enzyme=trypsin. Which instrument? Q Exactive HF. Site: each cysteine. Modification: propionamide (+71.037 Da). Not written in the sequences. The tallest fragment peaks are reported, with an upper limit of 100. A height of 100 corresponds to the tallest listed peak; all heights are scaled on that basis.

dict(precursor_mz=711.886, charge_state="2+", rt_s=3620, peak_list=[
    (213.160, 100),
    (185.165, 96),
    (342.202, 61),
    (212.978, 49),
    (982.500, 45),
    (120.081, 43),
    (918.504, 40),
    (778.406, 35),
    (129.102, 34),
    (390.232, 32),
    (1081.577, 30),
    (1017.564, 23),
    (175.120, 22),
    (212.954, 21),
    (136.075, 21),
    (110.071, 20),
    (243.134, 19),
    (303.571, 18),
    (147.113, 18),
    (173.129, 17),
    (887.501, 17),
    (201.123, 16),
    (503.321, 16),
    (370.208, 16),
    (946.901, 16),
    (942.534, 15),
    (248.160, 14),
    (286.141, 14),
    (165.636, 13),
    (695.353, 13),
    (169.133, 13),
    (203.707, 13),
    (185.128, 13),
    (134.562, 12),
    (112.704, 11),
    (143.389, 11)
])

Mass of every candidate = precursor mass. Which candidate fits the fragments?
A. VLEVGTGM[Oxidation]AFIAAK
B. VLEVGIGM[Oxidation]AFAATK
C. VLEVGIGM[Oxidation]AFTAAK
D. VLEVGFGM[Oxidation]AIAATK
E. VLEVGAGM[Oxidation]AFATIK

D, namely VLEVGFGM[Oxidation]AIAATK.

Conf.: 99%
Peak assignments:
- F immonium, 120.081
- y1-18, 129.102
- y1, 147.113
- internal AI, 185.128
- a2, 185.165
- b2, 213.160
- internal LE, 243.134
- y2, 248.160
- internal EVG, 286.141
- b3, 342.202
- y4, 390.232
- y5, 503.321
- y8, 778.406
- y10-64, 918.504
- y10, 982.500
- y11-64, 1017.564
- y11, 1081.577